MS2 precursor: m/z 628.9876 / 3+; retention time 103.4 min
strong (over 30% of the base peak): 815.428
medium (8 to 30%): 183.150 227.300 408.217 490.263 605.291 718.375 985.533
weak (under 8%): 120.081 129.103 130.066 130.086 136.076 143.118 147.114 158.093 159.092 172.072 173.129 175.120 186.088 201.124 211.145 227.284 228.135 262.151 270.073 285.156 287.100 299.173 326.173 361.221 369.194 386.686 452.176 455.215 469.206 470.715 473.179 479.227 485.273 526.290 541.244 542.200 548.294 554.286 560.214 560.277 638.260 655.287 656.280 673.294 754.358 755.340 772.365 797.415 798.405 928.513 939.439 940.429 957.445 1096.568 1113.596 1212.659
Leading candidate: NGDWSIVQGLPIDEVSR - 99%
Modified residues: none | Monoisotopic mass: 1883.9377 Da | Precursor mass error: +1.7 ppm | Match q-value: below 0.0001 | Observed mass: 1883.941 Da | Stretches of unproven order: N1-G2
Annotation: y1-NH3 = 158.093 | imm(W) = 159.092 | b2 = 172.072 | int. SI-CO = 173.129 | y1 = 175.120 | int. LP-CO = 183.150 | int. QG = 186.088 | int. SI = 201.124 | int. LP = 211.145 | int. VQ = 228.135 | y2 = 262.151 | b3-NH3 = 270.073 | int. VQG = 285.156 | b3 = 287.100 | int. QGL = 299.173 | int. PID = 326.173 | y3 = 361.221 | y7²⁺ = 408.217 | int. PIDE = 455.215 | b4 = 473.179 | y4 = 490.263 | b5-H2O = 542.200 | y10-H2O²⁺ = 548.294 | int. PIDEV = 554.286 | b5 = 560.214 | y5 = 605.291 | b6-H2O = 655.287 | b6 = 673.294 | y6 = 718.375 | b7-H2O = 754.358 | b7-NH3 = 755.340 | b7 = 772.365 | y7-H2O = 797.415 | y7-NH3 = 798.405 | y7 = 815.428 | y8 = 928.513 | b9-H2O = 939.439 | b9 = 957.445 | y9 = 985.533 | y10-NH3 = 1096.568 | y10 = 1113.596 | y11 = 1212.659

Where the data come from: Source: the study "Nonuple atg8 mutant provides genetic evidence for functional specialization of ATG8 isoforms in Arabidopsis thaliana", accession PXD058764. Sampled organism(s): Arabidopsis thaliana. Experimental condition: strain: Col-0; material: seedlings, 7-day-old; extract: streptavidin pull-down of biotinylated proteins, on-bead trypsin digest. Digestion enzyme: trypsin. Measured on Orbitrap Exploris 480 (HCD).